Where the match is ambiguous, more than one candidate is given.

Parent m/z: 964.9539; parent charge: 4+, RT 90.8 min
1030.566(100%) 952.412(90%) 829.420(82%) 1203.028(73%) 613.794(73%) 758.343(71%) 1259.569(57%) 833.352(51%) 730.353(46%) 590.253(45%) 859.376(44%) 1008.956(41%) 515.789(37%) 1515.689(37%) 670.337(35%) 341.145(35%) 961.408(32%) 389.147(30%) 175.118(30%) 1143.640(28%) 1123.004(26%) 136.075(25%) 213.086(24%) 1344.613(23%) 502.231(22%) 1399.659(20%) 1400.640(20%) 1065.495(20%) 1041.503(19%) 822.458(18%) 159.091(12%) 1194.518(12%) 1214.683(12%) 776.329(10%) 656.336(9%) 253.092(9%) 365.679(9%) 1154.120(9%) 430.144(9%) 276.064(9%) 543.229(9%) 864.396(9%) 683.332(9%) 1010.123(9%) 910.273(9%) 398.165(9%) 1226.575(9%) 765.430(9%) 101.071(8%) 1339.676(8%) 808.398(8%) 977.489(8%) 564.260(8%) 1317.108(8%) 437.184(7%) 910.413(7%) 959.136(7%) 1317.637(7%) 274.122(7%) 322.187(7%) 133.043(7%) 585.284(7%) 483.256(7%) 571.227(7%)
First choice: IM(ox)RPTDVPDQGLLC(cam)DLLWSDPDKDVQGWGENDR, 99%
PTMs: oxidation on M2 and carbamidomethylation on C14; Elemental formula: C165H254N46O57S2; Calculated mass: 3855.7832 Da; Bond coverage: 18 of 32; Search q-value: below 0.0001; Protein match: Serine/threonine-protein phosphatase PP1-alpha catalytic subunit (Ppp1ca, P62137); Residues: 189-221; Species: Mus musculus; Measured neutral mass: 3855.786 Da
Marked peaks:
1030.566(100%)[?] 952.412(90%)[y16²⁺] 829.420(82%)[b7] 1203.028(73%)[y20²⁺] 613.794(73%)[b11²⁺] 758.343(71%)[y13²⁺] 1259.569(57%)[y21²⁺] 833.352(51%)[y7] 730.353(46%)[b6] 590.253(45%)[y5] 859.376(44%)[y15²⁺] 1008.956(41%)[y17²⁺] 515.789(37%)[?] 1515.689(37%)[y13] 670.337(35%)[b12²⁺] 341.145(35%)[int. PDQ] 961.408(32%)[y8] 389.147(30%)[int. LC(cam)D] 175.118(30%)[y1] 1143.640(28%)[?] 1123.004(26%)[y19²⁺] 136.075(25%)[?] 213.086(24%)[int. PD] 1344.613(23%)[y23²⁺] 502.231(22%)[int. LLC(cam)D] 1399.659(20%)[y24-H2O²⁺] 1400.640(20%)[?] 1065.495(20%)[y18²⁺] 1041.503(19%)[b9] 822.458(18%)[?] 159.091(12%)[immonium W] 1194.518(12%)[y20-NH3²⁺] 1214.683(12%)[?] 776.329(10%)[y6] 656.336(9%)[?] 253.092(9%)[?] 365.679(9%)[b6²⁺] 1154.120(9%)[?] 430.144(9%)[?] 276.064(9%)[int. C(cam)D] 543.229(9%)[?] 864.396(9%)[b15²⁺] 683.332(9%)[int. PDKDVQ] 1010.123(9%)[y26³⁺] 910.273(9%)[?] 398.165(9%)[int. PDQG] 1226.575(9%)[b11] 765.430(9%)[?] 101.071(8%)[immonium Q] 1339.676(8%)[b12] 808.398(8%)[?] 977.489(8%)[b17²⁺] 564.260(8%)[?] 1317.108(8%)[?] 437.184(7%)[?] 910.413(7%)[?] 959.136(7%)[?] 1317.637(7%)[?] 274.122(7%)[int. LC(cam)] 322.187(7%)[?] 133.043(7%)[immonium C(cam)] 585.284(7%)[b10²⁺] 483.256(7%)[?] 571.227(7%)[?]

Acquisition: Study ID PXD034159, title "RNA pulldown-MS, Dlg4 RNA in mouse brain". organism=Mus musculus. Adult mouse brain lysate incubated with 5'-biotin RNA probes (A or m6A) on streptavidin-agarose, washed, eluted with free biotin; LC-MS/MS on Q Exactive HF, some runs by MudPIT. Proteins were digested with trypsin. The data come from Q Exactive HF.